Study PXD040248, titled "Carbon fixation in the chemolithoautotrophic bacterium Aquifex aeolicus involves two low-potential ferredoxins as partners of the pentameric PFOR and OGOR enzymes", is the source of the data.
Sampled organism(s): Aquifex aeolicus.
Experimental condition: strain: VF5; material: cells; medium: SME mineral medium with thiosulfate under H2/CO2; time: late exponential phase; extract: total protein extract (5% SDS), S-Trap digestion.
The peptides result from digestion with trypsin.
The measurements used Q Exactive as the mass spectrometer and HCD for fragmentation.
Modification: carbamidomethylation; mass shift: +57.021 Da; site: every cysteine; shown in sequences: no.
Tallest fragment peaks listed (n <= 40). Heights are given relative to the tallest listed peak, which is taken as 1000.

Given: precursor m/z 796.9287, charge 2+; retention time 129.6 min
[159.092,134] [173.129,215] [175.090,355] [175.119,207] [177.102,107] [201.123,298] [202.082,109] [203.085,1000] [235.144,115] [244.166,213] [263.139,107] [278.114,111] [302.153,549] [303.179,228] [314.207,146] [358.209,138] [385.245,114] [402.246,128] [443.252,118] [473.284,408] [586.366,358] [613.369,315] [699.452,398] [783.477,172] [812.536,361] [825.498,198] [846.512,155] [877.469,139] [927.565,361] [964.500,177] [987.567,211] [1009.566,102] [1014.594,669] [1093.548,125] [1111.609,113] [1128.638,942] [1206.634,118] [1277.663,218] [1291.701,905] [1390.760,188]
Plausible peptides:
#1 MAVYNSDLLIAVGAR 99%
Monoisotopic mass: 1591.8392 Da | Precursor error: +2.3 ppm | Explained intensity: 69% | Bonds covered: 12 of 14 | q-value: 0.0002 | Source protein: Acetolactate synthase (ilvB, O66759) | Protein positions: 270-284 | Neutral mass: 1591.843 Da | Specificity: one end was not made by the enzyme | Residues whose order the peaks leave open: M1-A2, G13-A14
Peak labels:
[159.092,134](unknown) [173.129,215](unknown) [175.090,355](a_2) [175.119,207](y_1) [177.102,107](unknown) [201.123,298](unknown) [202.082,109](internal NS) [203.085,1000](b_2) [235.144,115](internal VY-CO) [244.166,213](unknown) [263.139,107](internal VY) [278.114,111](internal YN) [302.153,549](b_3) [303.179,228](y_3) [314.207,146](unknown) [358.209,138](unknown) [385.245,114](unknown) [402.246,128](y_4) [443.252,118](unknown) [473.284,408](y_5) [586.366,358](y_6) [613.369,315](unknown) [699.452,398](y_7) [783.477,172](unknown) [812.536,361](y_8) [825.498,198](unknown) [846.512,155](unknown) [877.469,139](unknown) [927.565,361](y_9) [964.500,177](unknown) [987.567,211](unknown) [1009.566,102](unknown) [1014.594,669](y_10) [1093.548,125](unknown) [1111.609,113](y_11-NH3) [1128.638,942](y_11) [1206.634,118](unknown) [1277.663,218](unknown) [1291.701,905](y_12) [1390.760,188](y_13)